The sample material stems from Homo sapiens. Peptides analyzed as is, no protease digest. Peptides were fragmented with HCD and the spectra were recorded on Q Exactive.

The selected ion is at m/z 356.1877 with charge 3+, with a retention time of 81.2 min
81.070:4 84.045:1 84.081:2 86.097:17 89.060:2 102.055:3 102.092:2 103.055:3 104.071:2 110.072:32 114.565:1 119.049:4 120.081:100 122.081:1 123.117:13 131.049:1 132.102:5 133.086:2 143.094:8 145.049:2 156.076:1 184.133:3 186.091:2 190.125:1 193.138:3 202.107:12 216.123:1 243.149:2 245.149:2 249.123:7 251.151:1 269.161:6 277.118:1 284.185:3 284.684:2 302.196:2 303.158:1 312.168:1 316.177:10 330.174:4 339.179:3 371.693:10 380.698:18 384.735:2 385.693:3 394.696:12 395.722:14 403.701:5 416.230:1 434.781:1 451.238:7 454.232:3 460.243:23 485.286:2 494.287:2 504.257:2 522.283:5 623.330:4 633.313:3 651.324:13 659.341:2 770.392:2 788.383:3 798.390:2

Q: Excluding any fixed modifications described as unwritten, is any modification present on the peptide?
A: No, there is none to report.

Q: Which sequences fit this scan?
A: FEARFFHL
Confidence: high

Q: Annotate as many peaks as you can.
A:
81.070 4 none
84.045 1 Imm-E-H2O
84.081 2 none
86.097 17 Imm-L/I
89.060 2 none
102.055 3 Imm-E
102.092 2 none
103.055 3 none
104.071 2 none
110.072 32 Imm-H
114.565 1 none
119.049 4 none
120.081 100 Imm-F
122.081 1 none
123.117 13 none
131.049 1 none
132.102 5 y1
133.086 2 none
143.094 8 none
145.049 2 none
156.076 1 none
184.133 3 none
186.091 2 none
190.125 1 none
193.138 3 none
202.107 12 none
216.123 1 none
243.149 2 none
245.149 2 none
249.123 7 a2
251.151 1 y2-H2O
269.161 6 y2
277.118 1 b2
284.185 3 none
284.684 2 none
302.196 2 none
303.158 1 none
312.168 1 none
316.177 10 none
330.174 4 none
339.179 3 none
371.693 10 none
380.698 18 none
384.735 2 none
385.693 3 none
394.696 12 none
395.722 14 y6++
403.701 5 none
416.230 1 y3
434.781 1 none
451.238 7 y7-H2O++
454.232 3 none
460.243 23 y7++
485.286 2 none
494.287 2 none
504.257 2 b4
522.283 5 int. ARFF
623.330 4 a5
633.313 3 b5-H2O
651.324 13 b5
659.341 2 none
770.392 2 none
788.383 3 none
798.390 2 b6

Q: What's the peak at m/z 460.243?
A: Assignment for m/z 460.243: y7++, i.e. the last 7 residues (EARFFHL), charge 2+.

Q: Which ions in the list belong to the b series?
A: b2, b4, b5 and b6.

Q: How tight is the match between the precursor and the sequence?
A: Theoretical m/z = 356.1871, thus error = +1.6 ppm.

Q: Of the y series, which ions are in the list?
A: y1, y2, y3, y6 and y7.